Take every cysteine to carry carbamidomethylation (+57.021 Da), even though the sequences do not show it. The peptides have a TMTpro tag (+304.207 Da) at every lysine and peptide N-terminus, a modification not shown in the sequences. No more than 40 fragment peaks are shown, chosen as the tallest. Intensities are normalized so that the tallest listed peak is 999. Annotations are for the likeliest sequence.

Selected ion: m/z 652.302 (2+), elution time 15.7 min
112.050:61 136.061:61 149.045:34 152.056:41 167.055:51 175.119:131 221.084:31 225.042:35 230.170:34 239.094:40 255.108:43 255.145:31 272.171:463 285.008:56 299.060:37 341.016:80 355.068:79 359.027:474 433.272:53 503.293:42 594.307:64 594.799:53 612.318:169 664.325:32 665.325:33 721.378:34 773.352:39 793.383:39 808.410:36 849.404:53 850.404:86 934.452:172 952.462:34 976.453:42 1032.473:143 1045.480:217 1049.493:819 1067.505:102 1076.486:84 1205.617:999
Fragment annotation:
mz,ion
175.119,y1 +R
272.171,y2 +P
433.272,b1 +Q
721.378,b4 +NSS
808.410,b5 +S
255.145,y2-NH3
773.352,y8-H3PO4
934.452,b7-H3PO4
Ranking:
1) QNSSSGS[Phospho]PR - near certain
Modified residues: phosphorylation on S7 | Formula: C42[13C]7H84N15[15N]2O22P | Intensity explained: 19% | Bond coverage: 5 of 8 | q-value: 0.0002 | From protein: Mediator of RNA polymerase II transcription subunit 1 (Med1, Q925J9) | Observed mass: 1302.589 Da | Order not fixed by the main ion series: N2-S4, G6-S7

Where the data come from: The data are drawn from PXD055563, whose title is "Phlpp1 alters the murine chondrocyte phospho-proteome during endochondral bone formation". Derived from Mus musculus. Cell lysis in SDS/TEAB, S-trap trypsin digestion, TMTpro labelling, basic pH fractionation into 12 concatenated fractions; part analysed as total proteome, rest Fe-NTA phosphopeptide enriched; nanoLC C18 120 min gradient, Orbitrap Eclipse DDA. Sample conditions: material: chondrocytes; extract: phosphopeptide enriched (Fe-NTA); fraction: 08. Protease: trypsin.